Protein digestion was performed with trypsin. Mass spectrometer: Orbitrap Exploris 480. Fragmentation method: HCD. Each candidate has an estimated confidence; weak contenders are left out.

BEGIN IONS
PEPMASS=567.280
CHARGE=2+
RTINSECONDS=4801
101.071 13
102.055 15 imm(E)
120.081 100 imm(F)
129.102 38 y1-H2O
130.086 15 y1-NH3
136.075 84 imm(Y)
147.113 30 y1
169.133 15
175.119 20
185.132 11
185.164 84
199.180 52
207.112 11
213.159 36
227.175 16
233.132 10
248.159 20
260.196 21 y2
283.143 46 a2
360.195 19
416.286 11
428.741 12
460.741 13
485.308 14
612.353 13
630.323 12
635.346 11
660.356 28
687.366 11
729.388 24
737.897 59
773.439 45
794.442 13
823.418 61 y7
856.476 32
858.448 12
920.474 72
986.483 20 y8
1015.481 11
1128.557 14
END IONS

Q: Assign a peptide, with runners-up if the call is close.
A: FYGDYEVLK, probability 0.99
Another precursor seems to contribute: LVM[+15.9949]IEDGVLK [z=2] - b2 213.159, b3 360.195, y4 416.286, y6 660.356, y7 773.439, y8 920.474